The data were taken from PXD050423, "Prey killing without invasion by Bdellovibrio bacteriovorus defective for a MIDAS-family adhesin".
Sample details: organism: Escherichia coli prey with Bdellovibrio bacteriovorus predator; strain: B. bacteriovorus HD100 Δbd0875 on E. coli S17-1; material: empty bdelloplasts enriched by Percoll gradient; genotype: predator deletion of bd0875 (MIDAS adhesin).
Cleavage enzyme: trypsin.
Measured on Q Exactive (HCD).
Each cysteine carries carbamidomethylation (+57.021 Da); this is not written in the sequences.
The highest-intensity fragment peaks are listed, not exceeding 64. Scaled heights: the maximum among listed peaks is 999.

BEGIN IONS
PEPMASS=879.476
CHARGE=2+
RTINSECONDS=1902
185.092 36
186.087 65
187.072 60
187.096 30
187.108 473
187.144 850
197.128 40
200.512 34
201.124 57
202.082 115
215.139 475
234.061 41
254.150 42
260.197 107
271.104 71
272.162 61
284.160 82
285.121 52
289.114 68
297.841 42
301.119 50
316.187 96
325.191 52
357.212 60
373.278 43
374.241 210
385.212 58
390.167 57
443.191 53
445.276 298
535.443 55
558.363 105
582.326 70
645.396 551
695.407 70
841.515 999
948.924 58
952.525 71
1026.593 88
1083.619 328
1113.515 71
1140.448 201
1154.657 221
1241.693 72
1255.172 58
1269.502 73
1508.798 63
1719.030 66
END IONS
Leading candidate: TITSNSAGGQPVSLANLK
Certainty: confident
Modifications: none
Precursor neutral mass: 1756.937 Da
Order taken from the database: T1-I2, S4-N5, G9-Q10, P11-V12, L17-K18
Peak assignments: 260.197 y2+, 374.241 y3+, 445.276 y4+, 558.363 y5+, 645.396 y6+, 841.515 y8+, 1026.593 y10+, 1083.619 y11+, 1154.657 y12+, 1241.693 y13+, 215.139 b2+, 316.187 b3+, 357.212 y3-NH3+, 197.128 b2-H2O+, 385.212 b4-H2O+, 187.144 a2+, 186.087 int(GQ), 187.108 int(VS), 201.124 int(SL), 202.082 int(SN), 254.150 int(SLA-H2O), 271.104 int(SNS-H2O), 272.162 int(SLA), 284.160 int(PVS), 289.114 int(SNS), 582.326 int(PVSLAN)